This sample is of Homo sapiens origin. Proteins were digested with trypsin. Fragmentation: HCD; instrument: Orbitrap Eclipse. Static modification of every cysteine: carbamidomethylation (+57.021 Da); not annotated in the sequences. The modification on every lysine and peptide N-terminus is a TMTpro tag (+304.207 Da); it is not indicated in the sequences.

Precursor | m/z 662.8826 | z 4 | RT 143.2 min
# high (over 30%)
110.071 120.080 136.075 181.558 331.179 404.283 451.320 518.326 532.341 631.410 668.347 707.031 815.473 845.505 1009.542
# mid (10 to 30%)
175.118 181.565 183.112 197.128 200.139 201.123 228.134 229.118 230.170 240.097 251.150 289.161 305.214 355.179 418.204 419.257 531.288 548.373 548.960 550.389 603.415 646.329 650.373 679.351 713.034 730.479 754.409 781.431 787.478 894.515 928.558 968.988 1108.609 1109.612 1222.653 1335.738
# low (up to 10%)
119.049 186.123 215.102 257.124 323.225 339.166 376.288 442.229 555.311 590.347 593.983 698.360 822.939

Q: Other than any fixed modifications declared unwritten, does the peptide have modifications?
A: No reportable modification.

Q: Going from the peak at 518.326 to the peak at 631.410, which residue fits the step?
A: The residue mass of leucine or isoleucine (L/I) is 113.084, which matches the gap of 113.084.

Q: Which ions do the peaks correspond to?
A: 175.118: y1 +R | 289.161: y2 +N | 418.204: y3 +E | 531.288: y4 +I | 668.347: y5 +H | 781.431: y6 +I | 894.515: y7 +L | 1009.542: y8 +D | 1108.609: y9 +V | 1222.653: y10 +N | 1335.738: y11 +I | 404.283: b1 +V | 518.326: b2 +N | 631.410: b3 +I | 730.479: b4 +V | 845.505: b5 +D | 376.288: a1 | 603.415: a3 | 200.139: internal NI-CO | 201.123: internal DL-CO | 215.102: internal VD | 228.134: internal NI | 229.118: internal DL | 251.150: internal IH | 257.124: internal QQ | 442.229: internal NIVD | 110.071: immonium H | 305.214: whole tag | 1109.612: y9 iso1

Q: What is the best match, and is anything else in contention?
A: {"VNIVDLQQVINVDLIHIENR": 0.99}